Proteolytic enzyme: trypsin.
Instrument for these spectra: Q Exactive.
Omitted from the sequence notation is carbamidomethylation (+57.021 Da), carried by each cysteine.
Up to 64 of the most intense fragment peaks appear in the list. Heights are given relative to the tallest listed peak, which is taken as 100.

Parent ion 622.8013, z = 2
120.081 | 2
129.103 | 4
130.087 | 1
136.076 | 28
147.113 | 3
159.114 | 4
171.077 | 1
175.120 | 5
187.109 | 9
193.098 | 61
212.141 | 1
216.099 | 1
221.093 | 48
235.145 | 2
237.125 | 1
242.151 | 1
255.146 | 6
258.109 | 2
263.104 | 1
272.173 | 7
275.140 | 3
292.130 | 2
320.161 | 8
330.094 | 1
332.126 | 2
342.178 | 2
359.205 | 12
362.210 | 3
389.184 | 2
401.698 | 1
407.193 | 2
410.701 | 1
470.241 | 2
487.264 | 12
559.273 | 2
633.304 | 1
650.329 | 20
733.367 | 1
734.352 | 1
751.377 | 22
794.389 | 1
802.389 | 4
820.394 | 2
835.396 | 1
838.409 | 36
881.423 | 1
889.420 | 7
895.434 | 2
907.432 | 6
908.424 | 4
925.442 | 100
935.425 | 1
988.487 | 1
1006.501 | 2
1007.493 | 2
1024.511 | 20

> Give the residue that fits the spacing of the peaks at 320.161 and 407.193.
The residue mass of serine (S) is 87.032, which matches the gap of 87.032.

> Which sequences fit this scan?
GYVSSTYQSPR (confidence 99%)

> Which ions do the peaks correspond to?
925.442 -> y8 | 193.098 -> a2 | 221.093 -> b2 | 838.409 -> y7 | 136.076 -> imm(Y) | 751.377 -> y6 | 1024.511 -> y9 | 650.329 -> y5 | 359.205 -> y3 | 487.264 -> y4 | 187.109 -> internal VS | 320.161 -> b3 | 272.173 -> y2 | 907.432 -> y8-H2O | 255.146 -> y2-NH3 | 175.120 -> y1 | 159.114 -> internal VS-CO | 342.178 -> y3-NH3 | 407.193 -> b4 | 470.241 -> y4-NH3 | 820.394 -> y7-H2O | 389.184 -> b4-H2O | 292.130 -> internal YQ | 1007.493 -> y9-NH3 | 1006.501 -> y9-H2O | 633.304 -> y5-NH3 | 733.367 -> y6-H2O | 410.701 -> y7-H2O++ | 216.099 -> internal QS | 734.352 -> y6-NH3

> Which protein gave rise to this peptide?
Peptidase A1 domain-containing protein (C24_LOCUS274, A0A5S9SDS5), residues 75 to 85; number of other genes with the same peptide: 2.

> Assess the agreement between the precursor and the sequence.
The error is +3.8 ppm relative to the theoretical m/z of 622.7989.

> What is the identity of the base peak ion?
m/z 925.442 represents y8, namely the last 8 residues (SSTYQSPR), charge 1+.

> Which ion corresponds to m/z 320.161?
m/z 320.161 = b3; the first 3 residues (GYV), charge 1+.